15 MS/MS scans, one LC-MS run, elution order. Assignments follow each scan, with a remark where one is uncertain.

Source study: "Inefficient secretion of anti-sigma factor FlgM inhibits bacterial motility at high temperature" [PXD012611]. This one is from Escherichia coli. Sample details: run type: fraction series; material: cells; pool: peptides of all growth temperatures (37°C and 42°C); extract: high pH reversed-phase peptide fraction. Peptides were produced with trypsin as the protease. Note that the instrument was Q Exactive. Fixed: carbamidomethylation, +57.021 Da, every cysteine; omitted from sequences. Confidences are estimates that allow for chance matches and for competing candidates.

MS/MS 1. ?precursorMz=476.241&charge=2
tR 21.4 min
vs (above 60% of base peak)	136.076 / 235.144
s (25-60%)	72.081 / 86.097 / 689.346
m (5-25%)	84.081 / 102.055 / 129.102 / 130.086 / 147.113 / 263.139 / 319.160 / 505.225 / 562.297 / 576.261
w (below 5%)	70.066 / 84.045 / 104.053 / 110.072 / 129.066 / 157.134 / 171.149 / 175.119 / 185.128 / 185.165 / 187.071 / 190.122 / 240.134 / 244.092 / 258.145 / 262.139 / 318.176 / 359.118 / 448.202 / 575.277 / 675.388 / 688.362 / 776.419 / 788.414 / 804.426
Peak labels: y1 = 147.113, y2 = 262.139, y3 = 319.160, y4 = 448.202, y5 = 505.225, y6 = 576.261, y7 = 689.346, y8 = 788.414, b2 = 263.139, y1-H2O = 129.102, y1-NH3 = 130.086, a2 = 235.144, int AG = 129.066, int LA-CO = 157.134, int LA = 185.128, int GE = 187.071, int GEG = 244.092, int GEGN[Deamidated] = 359.118, V immonium = 72.081, E-H2O immonium = 84.045, K-NH3 immonium = 84.081, L/I immonium = 86.097, E immonium = 102.055, Y immonium = 136.076
Proposed peptides:
1) YVLAGEGN[Deamidated]K | 0.99
Cleavages seen: 8 of 8

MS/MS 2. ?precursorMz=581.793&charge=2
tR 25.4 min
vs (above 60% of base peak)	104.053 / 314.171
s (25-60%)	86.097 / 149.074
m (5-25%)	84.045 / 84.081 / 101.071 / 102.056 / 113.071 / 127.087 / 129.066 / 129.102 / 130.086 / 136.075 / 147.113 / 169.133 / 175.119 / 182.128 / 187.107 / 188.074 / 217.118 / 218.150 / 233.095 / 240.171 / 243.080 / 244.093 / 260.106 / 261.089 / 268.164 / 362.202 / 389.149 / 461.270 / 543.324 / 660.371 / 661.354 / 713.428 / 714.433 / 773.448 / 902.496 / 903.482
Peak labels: y1 = 147.113, y3 = 362.202, y4 = 461.270, y6 = 660.371, y7 = 773.448, y8 = 902.496, b2 = 260.106, b3 = 389.149, y1-H2O = 129.102, y1-NH3 = 130.086, b2-NH3 = 243.080, int VS = 187.107, int ELA = 314.171, E-H2O immonium = 84.045, K-NH3 immonium = 84.081, L/I immonium = 86.097, Q immonium = 101.071, E immonium = 102.056, M immonium = 104.053
Proposed peptides:
1) MQELAQVSQK as its M+1 isotope | 0.50
2) MQ[Deamidated]ELAQVSQK | 0.25
3) MQELAQ[Deamidated]VSQK | 0.15

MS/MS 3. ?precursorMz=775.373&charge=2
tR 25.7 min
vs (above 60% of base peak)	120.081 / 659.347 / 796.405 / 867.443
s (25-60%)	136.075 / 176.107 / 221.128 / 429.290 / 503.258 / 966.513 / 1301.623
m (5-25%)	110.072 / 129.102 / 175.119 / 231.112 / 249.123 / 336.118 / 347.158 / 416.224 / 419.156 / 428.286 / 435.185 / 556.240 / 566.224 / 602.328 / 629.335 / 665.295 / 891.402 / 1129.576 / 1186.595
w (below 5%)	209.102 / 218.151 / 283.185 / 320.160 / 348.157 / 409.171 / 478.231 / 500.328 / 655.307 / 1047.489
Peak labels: y1 = 175.119, y4 = 416.224, y5 = 503.258, y6 = 602.328, y7 = 659.347, y8 = 796.405, y9 = 867.443, y10 = 966.513, y11 = 1129.576, y12 = 1186.595, y13 = 1301.623, b2 = 249.123, b8 = 891.402, b10 = 1047.489, b2-H2O = 231.112, b5-H2O = 566.224, b6-H2O = 665.295, a2 = 221.128, int AH = 209.102, int GYV = 320.160, int N[Deamidated]GY = 336.118, int N[Deamidated]GYV = 435.185, H immonium = 110.072, F immonium = 120.081, Y immonium = 136.075
Proposed peptides:
1) FTN[Deamidated]GYVAHGVSGPSR | 0.99
Cleavages seen: 11 of 14

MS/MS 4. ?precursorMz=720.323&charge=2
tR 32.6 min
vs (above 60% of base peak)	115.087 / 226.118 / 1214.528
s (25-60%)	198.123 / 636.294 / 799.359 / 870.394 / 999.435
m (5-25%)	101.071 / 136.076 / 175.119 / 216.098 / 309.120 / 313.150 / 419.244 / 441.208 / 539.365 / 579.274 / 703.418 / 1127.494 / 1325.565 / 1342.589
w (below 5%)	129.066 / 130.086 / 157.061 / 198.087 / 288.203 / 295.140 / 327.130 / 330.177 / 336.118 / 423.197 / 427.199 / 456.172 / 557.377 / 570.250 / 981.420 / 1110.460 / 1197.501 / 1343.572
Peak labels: y1 = 175.119, y2 = 288.203, y3 = 419.244, y4 = 579.274, y5 = 636.294, y6 = 799.359, y7 = 870.394, y8 = 999.435, y9 = 1127.494, y10 = 1214.528, y11 = 1342.589, b2 = 226.118, b3 = 313.150, b4 = 441.208, b5 = 570.250, y8-H2O = 981.420, y9-NH3 = 1110.460, y10-NH3 = 1197.501, y11-NH3 = 1325.565, b3-H2O = 295.140, b4-H2O = 423.197, a2 = 198.123, int QS-H2O = 198.087, int QS = 216.098, Q immonium = 101.071, Y immonium = 136.076
Proposed peptides:
1) PQSQEAYGCMLR | 0.99
Cleavages seen: 11 of 11

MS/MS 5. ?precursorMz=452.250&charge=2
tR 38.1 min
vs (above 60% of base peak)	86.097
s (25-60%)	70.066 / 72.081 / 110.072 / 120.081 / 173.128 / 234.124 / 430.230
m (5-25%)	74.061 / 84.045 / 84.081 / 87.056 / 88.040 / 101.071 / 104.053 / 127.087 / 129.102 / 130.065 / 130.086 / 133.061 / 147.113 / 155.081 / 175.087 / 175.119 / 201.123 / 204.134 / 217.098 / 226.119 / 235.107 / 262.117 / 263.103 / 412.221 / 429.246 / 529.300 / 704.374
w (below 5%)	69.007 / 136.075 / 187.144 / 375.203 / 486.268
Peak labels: y1 = 147.113, y2 = 204.134, y4 = 430.230, y5 = 529.300, b2 = 262.117, b3 = 375.203, y1-H2O = 129.102, y1-NH3 = 130.086, y4-H2O = 412.221, a1 = 87.056, a2 = 234.124, P immonium = 70.066, V immonium = 72.081, K-NH3 immonium = 84.081, L/I immonium = 86.097, F immonium = 120.081
Proposed peptides:
1) NFLVPQ[Deamidated]GK | 0.95
Cleavages seen: 5 of 7

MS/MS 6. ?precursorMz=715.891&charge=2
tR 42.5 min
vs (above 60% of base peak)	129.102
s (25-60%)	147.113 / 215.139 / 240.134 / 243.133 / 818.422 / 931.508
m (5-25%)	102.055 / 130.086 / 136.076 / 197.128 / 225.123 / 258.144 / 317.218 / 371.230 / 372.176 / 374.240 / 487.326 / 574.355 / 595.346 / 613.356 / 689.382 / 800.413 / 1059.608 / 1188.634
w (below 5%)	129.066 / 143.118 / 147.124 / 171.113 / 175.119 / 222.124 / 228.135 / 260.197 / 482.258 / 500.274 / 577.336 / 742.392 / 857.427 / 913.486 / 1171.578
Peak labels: y1 = 147.113, y2 = 260.197, y3 = 317.218, y4 = 374.240, y5 = 487.326, y6 = 574.355, y7 = 689.382, y8 = 818.422, y9 = 931.508, y10 = 1059.608, y11 = 1188.634, b2 = 243.133, b3 = 372.176, b4 = 500.274, b5 = 613.356, b6 = 742.392, b7 = 857.427, b11 = 1171.578, y1-H2O = 129.102, y1-NH3 = 130.086, y8-H2O = 800.413, b2-H2O = 225.123, b4-H2O = 482.258, b5-H2O = 595.346, a1 = 102.055, a2 = 215.139, int LG-CO = 143.118, int LG = 171.113, int LGG = 228.135, int EK-H2O = 240.134, int EK = 258.144, int LEK = 371.230
Proposed peptides:
1) ELEKLEN[Deamidated]SLGGIK | 0.99
Cleavages seen: 11 of 12

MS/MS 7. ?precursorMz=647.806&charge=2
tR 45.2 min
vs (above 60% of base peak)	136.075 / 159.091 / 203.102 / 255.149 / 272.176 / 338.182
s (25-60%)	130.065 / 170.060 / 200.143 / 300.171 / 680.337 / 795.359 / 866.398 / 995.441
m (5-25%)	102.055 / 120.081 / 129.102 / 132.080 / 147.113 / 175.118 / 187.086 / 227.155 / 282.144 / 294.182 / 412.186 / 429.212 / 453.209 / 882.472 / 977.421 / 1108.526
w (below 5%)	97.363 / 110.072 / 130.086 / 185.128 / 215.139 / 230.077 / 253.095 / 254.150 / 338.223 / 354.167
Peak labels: y1 = 175.118, y2 = 338.182, y3 = 453.209, y5 = 680.337, y6 = 795.359, y7 = 866.398, y8 = 995.441, y9 = 1108.526, b2 = 300.171, b3 = 429.212, y8-H2O = 977.421, a2 = 272.176, int N[Deamidated]N = 230.077, E immonium = 102.055, Y immonium = 136.075, W immonium = 159.091
Proposed peptides:
1) WLEAN[Deamidated]NIDYR | 0.98
Cleavages seen: 8 of 9

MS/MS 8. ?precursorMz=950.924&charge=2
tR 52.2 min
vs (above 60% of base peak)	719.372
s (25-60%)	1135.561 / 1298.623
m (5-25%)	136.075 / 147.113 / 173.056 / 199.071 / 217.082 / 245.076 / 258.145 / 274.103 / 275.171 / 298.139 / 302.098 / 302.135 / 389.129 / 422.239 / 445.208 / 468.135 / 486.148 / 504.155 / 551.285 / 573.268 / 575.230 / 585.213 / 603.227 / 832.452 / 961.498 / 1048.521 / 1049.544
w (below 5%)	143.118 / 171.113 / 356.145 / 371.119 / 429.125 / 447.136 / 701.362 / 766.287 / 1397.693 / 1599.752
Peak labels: y1 = 147.113, y2 = 275.171, y3 = 422.239, y4 = 551.285, y6 = 719.372, y7 = 832.452, y8 = 961.498, y9 = 1048.521, y10 = 1135.561, y11 = 1298.623, y12 = 1397.693, y14 = 1599.752, b2 = 173.056, b3 = 302.098, b4 = 389.129, b5 = 504.155, b6 = 603.227, b7 = 766.287, y2-NH3 = 258.145, y6-H2O = 701.362, b4-H2O = 371.119, b5-H2O = 486.148, b6-H2O = 585.213, a3 = 274.103, a6 = 575.230, int ES-H2O = 199.071, int ES = 217.082, int N[Deamidated]E = 245.076, int PAE = 298.139, int SDV = 302.135, int PAEF = 445.208, int N[Deamidated]ESD = 447.136, int PAEFQ = 573.268, Y immonium = 136.075
Proposed peptides:
1) GN[Deamidated]ESDVYSSEIPAEFQK | 0.98
Cleavages seen: 14 of 16

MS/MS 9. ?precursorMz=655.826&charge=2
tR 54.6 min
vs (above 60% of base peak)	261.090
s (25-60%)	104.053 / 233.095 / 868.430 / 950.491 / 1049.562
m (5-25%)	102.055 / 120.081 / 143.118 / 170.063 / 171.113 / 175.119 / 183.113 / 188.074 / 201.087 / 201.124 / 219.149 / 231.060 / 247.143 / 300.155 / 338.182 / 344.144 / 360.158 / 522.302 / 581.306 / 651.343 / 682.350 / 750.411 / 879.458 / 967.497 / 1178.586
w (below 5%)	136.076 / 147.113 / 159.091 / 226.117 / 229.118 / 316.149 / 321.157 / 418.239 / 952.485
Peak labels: y1 = 175.119, y2 = 338.182, y4 = 522.302, y5 = 651.343, y6 = 750.411, y7 = 879.458, y8 = 950.491, y9 = 1049.562, b2 = 261.090, b3 = 360.158, y2-NH3 = 321.157, a2 = 233.095, int VA-CO = 143.118, int VA = 171.113, int AE = 201.087, int EV-CO = 201.124, int EV = 229.118, int EVA = 300.155, E immonium = 102.055, M immonium = 104.053, Y immonium = 136.076
Proposed peptides:
1) MEVAEVEALYR as its M+1 isotope | 0.99
Cleavages seen: 8 of 10

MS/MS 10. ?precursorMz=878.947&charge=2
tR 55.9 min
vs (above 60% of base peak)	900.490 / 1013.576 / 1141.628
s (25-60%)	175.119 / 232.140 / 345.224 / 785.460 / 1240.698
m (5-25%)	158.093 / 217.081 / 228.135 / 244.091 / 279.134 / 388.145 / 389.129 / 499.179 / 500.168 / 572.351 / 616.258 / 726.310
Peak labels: y1 = 175.119, y2 = 232.140, y3 = 345.224, y5 = 572.351, y7 = 785.460, y8 = 900.490, y9 = 1013.576, y10 = 1141.628, y11 = 1240.698, b2 = 217.081, b4 = 389.129, b6 = 616.258, y1-NH3 = 158.093, b5-H2O = 499.179, b7-H2O = 726.310, int QV = 228.135, int DQ = 244.091
Proposed peptides:
1) TDGDQVQIN[Deamidated]NVNILGR | 0.98
Cleavages seen: 11 of 15

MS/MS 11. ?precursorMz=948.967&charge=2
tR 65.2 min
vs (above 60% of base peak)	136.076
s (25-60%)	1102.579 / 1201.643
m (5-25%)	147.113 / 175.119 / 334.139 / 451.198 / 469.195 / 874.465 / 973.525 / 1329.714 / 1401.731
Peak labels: y1 = 175.119, y8 = 874.465, y9 = 973.525, y10 = 1102.579, y11 = 1201.643, y12 = 1329.714, b3 = 334.139, Y immonium = 136.076
Proposed peptides:
1) EFGYAQVEVVN[Deamidated]DSALVR | 0.80

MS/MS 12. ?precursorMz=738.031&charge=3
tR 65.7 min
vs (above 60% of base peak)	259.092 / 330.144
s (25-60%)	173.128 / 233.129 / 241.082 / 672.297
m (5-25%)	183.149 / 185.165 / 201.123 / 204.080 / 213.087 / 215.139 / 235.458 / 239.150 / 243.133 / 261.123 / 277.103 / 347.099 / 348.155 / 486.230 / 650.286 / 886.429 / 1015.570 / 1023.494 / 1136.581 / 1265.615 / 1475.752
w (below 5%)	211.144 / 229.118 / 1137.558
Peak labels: y2 = 277.103, b4 = 486.230, b6 = 672.297, b8 = 886.429, b9 = 1023.494, b10 = 1136.581, b11 = 1265.615, b13 = 1475.752, y2-H2O = 259.092, b2-NH3 = 239.150, int PYS-H2O = 330.144, int PYS = 348.155
Proposed peptides:
1) VRDDAN[Deamidated]TLHIEPLPYSLEE | 0.90
Cleavages seen: 8 of 18

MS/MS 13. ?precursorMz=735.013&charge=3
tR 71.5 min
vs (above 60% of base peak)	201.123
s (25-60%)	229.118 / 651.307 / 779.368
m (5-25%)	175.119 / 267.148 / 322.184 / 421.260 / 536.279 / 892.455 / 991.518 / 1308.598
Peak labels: y1 = 175.119, y2 = 322.184, y3 = 421.260, y4 = 536.279, y5 = 651.307, y6 = 779.368, y7 = 892.455, y8 = 991.518, y11 = 1308.598, b2 = 229.118, a2 = 201.123
Proposed peptides:
1) DLFFEDKSN[Deamidated]DVIQDDVFR | 0.80
2) DLFFEDKSNDVIQDDVFR as its M+1 isotope | 0.10
The 1 Da shift has two readings: isotope or deamidation.

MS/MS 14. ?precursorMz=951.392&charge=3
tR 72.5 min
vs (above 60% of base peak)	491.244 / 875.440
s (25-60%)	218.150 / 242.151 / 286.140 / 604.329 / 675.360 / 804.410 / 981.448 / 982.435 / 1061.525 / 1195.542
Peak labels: y4 = 491.244, y5 = 604.329, y6 = 675.360, y7 = 804.410, y8 = 875.440, y9 = 1061.525
Proposed peptides:
1) SDMNNPADDNN[Deamidated]GAMDDLWAEALSEQK | 0.35
2) SDMN[Deamidated]NPADDNNGAMDDLWAEALSEQK | 0.05
3) SDMNNPADDN[Deamidated]NGAMDDLWAEALSEQK | 0.05
4) SDMNN[Deamidated]PADDNNGAMDDLWAEALSEQK | 0.05

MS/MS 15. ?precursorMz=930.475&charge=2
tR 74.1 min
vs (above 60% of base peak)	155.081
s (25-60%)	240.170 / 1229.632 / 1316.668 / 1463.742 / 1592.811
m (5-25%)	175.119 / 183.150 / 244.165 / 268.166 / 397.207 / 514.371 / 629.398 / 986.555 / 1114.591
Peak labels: y1 = 175.119, y4 = 514.371, y5 = 629.398, y8 = 986.555, y10 = 1229.632, y11 = 1316.668, y12 = 1463.742, b2 = 155.081, b3 = 268.166, b4 = 397.207, a3 = 240.170
Proposed peptides:
1) GPIEFSN[Deamidated]QELDDLIIR | 0.95
Cleavages seen: 9 of 15